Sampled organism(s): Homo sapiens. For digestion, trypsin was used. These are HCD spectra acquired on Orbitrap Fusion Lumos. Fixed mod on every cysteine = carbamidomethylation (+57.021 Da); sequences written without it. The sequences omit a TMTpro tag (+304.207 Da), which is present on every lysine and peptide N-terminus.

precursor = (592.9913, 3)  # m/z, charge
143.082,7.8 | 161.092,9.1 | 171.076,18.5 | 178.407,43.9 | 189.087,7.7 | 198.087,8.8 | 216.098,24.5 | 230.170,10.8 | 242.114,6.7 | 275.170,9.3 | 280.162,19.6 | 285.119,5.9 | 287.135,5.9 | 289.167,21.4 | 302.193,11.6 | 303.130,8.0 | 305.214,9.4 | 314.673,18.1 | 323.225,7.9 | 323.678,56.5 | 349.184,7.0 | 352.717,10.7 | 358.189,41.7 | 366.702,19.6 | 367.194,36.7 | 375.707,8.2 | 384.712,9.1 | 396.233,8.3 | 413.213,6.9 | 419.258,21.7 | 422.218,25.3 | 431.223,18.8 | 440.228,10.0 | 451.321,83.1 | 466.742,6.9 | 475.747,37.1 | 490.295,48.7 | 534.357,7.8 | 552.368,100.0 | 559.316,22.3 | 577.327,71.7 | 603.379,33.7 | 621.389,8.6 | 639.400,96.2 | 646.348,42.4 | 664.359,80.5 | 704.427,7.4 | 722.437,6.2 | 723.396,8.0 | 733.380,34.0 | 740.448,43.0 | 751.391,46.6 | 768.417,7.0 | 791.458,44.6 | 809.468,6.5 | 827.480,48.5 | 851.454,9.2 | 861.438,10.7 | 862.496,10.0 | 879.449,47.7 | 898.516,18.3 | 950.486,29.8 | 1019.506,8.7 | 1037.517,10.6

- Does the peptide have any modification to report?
  No.

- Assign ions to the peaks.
  451.32 y1; 552.37 y2; 639.40 y3; 740.45 y4; 827.48 y5; 898.52 y6; 419.26 b1; 490.30 b2; 577.33 b3; 664.36 b4; 751.39 b5; 879.45 b6; 950.49 b7; 1037.52 b8; 534.36 y2-H2O; 621.39 y3-H2O; 722.44 y4-H2O; 809.47 y5-H2O; 559.32 b3-H2O; 646.35 b4-H2O; 733.38 b5-H2O; 861.44 b6-H2O; 1019.51 b8-H2O; 723.40 a5; 851.45 a6; 161.09 internal-ST-CO; 171.08 internal-ST-H2O; 189.09 internal-ST; 198.09 internal-SQ-H2O; 216.10 internal-SQ; 285.12 internal-SSQ-H2O; 287.14 internal-SQA; 303.13 internal-SSQ; 305.21 tag ion

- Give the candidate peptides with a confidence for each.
  NASSSQASTSTK
Probability correct: 0.99

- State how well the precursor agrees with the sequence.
  Theory gives m/z 592.9910; the error is then +0.6 ppm.

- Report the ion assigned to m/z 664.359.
  It is b4 at m/z 664.359: the first 4 residues (NASS), charge 1+.

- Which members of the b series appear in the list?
  b1, b2, b3, b4, b5, b6, b7 and b8.